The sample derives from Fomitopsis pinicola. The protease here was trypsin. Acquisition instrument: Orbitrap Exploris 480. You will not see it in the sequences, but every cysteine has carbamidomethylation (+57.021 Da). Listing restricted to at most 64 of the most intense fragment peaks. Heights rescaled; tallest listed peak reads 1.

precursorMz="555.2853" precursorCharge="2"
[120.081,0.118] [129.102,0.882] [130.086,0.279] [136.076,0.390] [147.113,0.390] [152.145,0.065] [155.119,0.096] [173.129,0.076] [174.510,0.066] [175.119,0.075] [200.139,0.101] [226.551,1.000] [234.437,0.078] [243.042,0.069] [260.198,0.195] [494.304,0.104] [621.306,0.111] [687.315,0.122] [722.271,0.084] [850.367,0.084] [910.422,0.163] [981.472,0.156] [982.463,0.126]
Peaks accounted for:
- y1-H2O, 129.102
- y1-NH3, 130.086
- Y immonium, 136.076
- y1, 147.113
- b2, 200.139
- y2, 260.198
- y4, 494.304
- b6, 687.315
- b7, 850.367
- y7, 910.422
- y8, 981.472
Assignment: KADWDAYLK (confidence 0.99)
Modifications: none; Elemental formula: C52H76N12O15; Precursor error: +0.7 ppm; Share of listed intensity explained: 59%; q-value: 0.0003; From protein: 5-methyltetrahydropteroyltriglutamate--homocysteine S-methyltransferase (FOMPIDRAFT_1022298, S8EFF6); Residues: 621-629; Observed mass: 1108.556 Da